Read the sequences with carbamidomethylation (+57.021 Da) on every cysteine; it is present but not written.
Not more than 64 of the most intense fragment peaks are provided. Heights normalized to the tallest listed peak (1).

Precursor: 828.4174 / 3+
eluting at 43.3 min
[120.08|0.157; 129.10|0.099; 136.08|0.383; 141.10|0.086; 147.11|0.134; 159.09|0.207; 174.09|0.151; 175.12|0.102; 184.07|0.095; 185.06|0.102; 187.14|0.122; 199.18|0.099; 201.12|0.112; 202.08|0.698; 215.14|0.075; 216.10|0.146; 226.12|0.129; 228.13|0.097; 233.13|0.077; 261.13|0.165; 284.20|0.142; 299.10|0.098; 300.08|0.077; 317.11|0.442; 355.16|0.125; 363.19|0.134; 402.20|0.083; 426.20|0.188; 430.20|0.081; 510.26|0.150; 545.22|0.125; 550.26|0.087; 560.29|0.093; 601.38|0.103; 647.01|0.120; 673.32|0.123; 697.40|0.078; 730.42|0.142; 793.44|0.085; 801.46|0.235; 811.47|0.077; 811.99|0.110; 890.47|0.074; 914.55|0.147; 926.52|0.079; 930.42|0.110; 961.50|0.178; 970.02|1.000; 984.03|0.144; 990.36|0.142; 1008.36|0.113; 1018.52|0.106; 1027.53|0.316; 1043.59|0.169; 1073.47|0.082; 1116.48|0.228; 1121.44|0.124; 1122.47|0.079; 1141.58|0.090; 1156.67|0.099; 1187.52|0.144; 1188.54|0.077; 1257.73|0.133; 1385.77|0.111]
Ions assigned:
129.10,y1-H2O
147.11,y1
174.09,a2
184.07,b2-H2O
185.06,b2-NH3
187.14,internal TL-CO
202.08,b2
215.14,internal TL
226.12,internal PQ
228.13,internal NL
299.10,b3-H2O
300.08,b3-NH3
317.11,b3
355.16,internal PQE
402.20,a4
430.20,b4
545.22,b5
601.38,y5
730.42,y6
801.46,y7
914.55,y8
961.50,y17-NH3++
970.02,y17++
1018.52,y18-H2O++
1027.53,y18++
1043.59,y9
1141.58,y20++
1156.67,y10
1257.73,y11
1385.77,y12
Peptide matches:
#1 NSDIDPQEAQQTLEIAEANLRK (confident, 99%)
Modified residues: none | Chemical formula: C103H171N31O40 | Monoisotopic mass: 2482.2300 Da | Bond coverage: 13 of 21 | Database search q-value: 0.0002 | Organism: Arabidopsis thaliana | Observed mass: 2482.230 Da | Residues the ladder does not order: N1-S2, P6-Q10, A18-R21

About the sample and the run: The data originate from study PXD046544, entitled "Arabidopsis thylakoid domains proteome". Organism(s): Arabidopsis thaliana. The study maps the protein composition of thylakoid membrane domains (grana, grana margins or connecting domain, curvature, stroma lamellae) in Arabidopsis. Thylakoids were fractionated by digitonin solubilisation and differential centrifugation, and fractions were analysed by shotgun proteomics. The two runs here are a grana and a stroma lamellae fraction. Conditions of this sample: strain: Col-0; genotype: wild type; material: thylakoid stroma lamellae fraction. The proteins were cleaved with trypsin. Setup: Q Exactive, HCD.